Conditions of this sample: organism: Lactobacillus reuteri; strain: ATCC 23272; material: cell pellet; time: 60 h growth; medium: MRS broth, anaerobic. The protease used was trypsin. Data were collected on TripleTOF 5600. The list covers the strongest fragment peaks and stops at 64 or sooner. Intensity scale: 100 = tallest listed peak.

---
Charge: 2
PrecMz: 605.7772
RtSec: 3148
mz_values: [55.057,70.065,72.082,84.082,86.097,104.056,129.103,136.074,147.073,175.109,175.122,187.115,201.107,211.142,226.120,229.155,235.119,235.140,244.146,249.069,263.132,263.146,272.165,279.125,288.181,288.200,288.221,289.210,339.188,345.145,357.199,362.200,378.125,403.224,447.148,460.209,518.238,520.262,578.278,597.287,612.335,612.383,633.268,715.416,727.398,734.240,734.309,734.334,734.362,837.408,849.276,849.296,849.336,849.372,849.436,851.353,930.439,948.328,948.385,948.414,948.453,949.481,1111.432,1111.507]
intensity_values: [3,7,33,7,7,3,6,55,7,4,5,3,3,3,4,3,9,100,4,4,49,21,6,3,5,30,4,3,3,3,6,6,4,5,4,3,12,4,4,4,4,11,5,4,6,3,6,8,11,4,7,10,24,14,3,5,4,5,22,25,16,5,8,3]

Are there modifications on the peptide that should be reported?
No, none.

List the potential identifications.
{"VYVDTDDDIR": 0.99}

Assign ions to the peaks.
72.082 imm V, 86.097 imm L/I, 136.074 imm Y, 175.122 y1, 235.140 a2, 263.132 b2, 288.200 y2, 362.200 b3, 403.224 y3, 518.238 y4, 578.278 b5, 597.287 p-NH3^2, 633.268 y5, 734.334 y6, 849.372 y7, 930.439 y8-H2O, 948.414 y8, 1111.507 y9

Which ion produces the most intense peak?
The ion a2 gives the peak at m/z 235.140; it corresponds to the first 2 residues (VY), charge 1+, minus CO.

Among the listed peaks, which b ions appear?
b2, b3 and b5.

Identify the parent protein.
Uridine kinase (udk, A5VKU8, Limosilactobacillus reuteri), residues 133 to 142; number of other genes with the same peptide: 1.

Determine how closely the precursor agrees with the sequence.
Calc. m/z 605.7829, error -9.5 ppm.